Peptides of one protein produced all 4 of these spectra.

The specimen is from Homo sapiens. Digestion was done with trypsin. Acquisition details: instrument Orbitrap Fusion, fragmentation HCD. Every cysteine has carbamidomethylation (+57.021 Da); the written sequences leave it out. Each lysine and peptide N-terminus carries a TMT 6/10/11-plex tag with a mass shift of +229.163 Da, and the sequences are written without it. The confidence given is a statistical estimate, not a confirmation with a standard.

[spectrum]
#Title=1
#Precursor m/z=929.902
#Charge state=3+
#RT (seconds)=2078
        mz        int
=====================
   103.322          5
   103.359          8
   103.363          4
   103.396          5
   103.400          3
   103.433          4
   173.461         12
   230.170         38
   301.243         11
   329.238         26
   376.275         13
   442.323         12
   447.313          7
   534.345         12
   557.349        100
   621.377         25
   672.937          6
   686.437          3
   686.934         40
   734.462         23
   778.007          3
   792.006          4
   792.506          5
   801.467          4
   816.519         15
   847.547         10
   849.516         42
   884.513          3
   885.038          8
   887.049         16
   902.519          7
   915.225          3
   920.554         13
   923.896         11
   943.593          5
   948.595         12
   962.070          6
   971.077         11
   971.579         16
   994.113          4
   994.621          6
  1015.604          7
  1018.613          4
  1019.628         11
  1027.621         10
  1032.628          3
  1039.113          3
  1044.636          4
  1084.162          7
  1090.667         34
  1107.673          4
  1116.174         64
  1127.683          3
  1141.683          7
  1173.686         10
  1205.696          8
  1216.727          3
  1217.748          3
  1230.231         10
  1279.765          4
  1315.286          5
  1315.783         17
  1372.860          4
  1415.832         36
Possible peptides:
* VIDPFTIKPLDAATIISSAK	0.99
Peaks accounted for: 376.275 = y1 | 447.313 = y2 | 534.345 = y3 | 621.377 = y4 | 734.462 = y5 | 847.547 = y6 | 948.595 = y7 | 1019.628 = y8 | 1090.667 = y9 | 1205.696 = y10 | 1415.832 = y12 | 887.049 = y13^2 | 943.593 = y14^2 | 994.113 = y15^2 | 1116.174 = y17^2 | 1173.686 = y18^2 | 1230.231 = y19^2 | 329.238 = b1 | 442.323 = b2 | 557.349 = b3 | 801.467 = b5 | 902.519 = b6 | 1015.604 = b7 | 1372.860 = b8 | 686.934 = b8^2 | 792.006 = b10^2 | 849.516 = b11^2 | 885.038 = b12^2 | 920.554 = b13^2 | 971.077 = b14^2 | 1027.621 = b15^2 | 1084.162 = b16^2 | 1127.683 = b17^2 | 884.513 = b6-H2O | 962.070 = b14-H2O^2 | 1018.613 = b15-H2O^2 | 301.243 = a1 | 923.896 = p-H2O^3 | 816.519 = internal-PFTIK | 230.170 = whole tag | 792.506 = b10^2 13C | 971.579 = b14^2 13C | 994.621 = y15^2 13C

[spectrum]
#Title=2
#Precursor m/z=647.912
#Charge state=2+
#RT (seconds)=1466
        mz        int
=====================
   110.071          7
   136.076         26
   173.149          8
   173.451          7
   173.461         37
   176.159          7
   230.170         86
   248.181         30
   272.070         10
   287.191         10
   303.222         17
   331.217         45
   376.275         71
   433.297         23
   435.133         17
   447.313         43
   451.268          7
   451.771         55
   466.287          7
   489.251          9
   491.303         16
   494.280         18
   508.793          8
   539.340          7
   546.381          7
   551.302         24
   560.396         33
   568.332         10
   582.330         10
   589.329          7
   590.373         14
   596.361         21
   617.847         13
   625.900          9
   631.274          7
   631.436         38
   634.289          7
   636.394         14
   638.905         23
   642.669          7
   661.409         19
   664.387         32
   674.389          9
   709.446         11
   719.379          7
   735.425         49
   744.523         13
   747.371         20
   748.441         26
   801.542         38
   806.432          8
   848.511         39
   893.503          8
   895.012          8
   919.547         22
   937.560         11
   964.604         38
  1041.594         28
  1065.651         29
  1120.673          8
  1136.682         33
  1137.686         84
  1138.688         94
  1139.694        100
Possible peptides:
* TYGLALAK	0.99
Peaks accounted for: 376.275 = y1 | 447.313 = y2 | 560.396 = y3 | 631.436 = y4 | 744.523 = y5 | 801.542 = y6 | 964.604 = y7 | 331.217 = b1 | 494.280 = b2 | 551.302 = b3 | 664.387 = b4 | 735.425 = b5 | 848.511 = b6 | 919.547 = b7 | 303.222 = a1 | 466.287 = a2 | 636.394 = a4 | 638.905 = p-H2O^2 | 136.076 = imm(Y) | 230.170 = whole tag

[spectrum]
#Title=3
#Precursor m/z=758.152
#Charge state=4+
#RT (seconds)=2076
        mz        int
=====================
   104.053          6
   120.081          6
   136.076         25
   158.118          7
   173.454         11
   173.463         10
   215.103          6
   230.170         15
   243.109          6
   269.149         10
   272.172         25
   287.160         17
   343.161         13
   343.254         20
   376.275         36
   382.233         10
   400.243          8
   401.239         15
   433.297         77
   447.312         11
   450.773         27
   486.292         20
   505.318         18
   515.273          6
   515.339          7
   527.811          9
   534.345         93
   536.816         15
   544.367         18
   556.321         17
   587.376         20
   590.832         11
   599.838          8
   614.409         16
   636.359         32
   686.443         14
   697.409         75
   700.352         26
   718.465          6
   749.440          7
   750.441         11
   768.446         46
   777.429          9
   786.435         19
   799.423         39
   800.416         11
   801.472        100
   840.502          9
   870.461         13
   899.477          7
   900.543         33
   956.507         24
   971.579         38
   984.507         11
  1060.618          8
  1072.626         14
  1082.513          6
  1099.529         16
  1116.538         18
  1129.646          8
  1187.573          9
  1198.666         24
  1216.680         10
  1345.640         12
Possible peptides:
* LPFVDVATGSLGQGLGTACGMAYTGK	0.99
Peaks accounted for: 376.275 = y1 | 433.297 = y2 | 534.345 = y3 | 697.409 = y4 | 768.446 = y5 | 956.507 = y7 | 1116.538 = y8 | 1187.573 = y9 | 1345.640 = y11 | 343.254 = b1 | 587.376 = b3 | 686.443 = b4 | 801.472 = b5 | 900.543 = b6 | 971.579 = b7 | 1072.626 = b8 | 1129.646 = b9 | 1216.680 = b10 | 750.441 = y5-H2O | 1198.666 = b10-H2O | 215.103 = internal-VD | 243.109 = internal-GQG | 104.053 = imm(M) | 120.081 = imm(F) | 136.076 = imm(Y) | 230.170 = whole tag

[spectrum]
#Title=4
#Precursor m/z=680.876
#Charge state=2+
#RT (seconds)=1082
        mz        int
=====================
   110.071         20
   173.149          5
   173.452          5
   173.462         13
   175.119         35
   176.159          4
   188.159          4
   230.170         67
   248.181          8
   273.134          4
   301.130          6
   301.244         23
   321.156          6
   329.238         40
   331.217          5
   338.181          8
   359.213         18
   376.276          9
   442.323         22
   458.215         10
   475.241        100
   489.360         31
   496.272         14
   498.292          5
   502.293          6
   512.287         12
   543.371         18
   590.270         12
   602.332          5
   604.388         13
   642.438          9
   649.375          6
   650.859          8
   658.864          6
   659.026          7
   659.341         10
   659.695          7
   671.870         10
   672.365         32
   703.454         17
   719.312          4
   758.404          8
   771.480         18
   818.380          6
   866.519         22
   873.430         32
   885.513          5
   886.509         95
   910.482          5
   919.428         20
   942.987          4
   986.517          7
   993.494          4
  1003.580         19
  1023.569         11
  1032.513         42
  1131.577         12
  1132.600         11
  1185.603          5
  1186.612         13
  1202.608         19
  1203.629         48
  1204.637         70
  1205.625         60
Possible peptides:
* VITVEDHYR	0.99
Peaks accounted for: 175.119 = y1 | 338.181 = y2 | 475.241 = y3 | 590.270 = y4 | 719.312 = y5 | 818.380 = y6 | 919.428 = y7 | 1032.513 = y8 | 329.238 = b1 | 442.323 = b2 | 543.371 = b3 | 642.438 = b4 | 771.480 = b5 | 886.509 = b6 | 1023.569 = b7 | 512.287 = b7^2 | 321.156 = y2-NH3 | 458.215 = y3-NH3 | 301.244 = a1 | 671.870 = p-H2O^2 | 672.365 = p-NH3^2 | 273.134 = internal-HY-CO | 301.130 = internal-HY | 110.071 = imm(H) | 230.170 = whole tag

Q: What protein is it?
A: Transketolase-like protein 2 (TKTL2, Q9H0I9).

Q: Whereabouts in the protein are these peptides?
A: LPFVDVATGSLGQGLGTACGMAYTGK (116-141), TYGLALAK (324-331), VIDPFTIKPLDAATIISSAK (535-554), VITVEDHYR (560-568).

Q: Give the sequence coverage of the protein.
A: 10% of the sequence (63 out of 626 residues).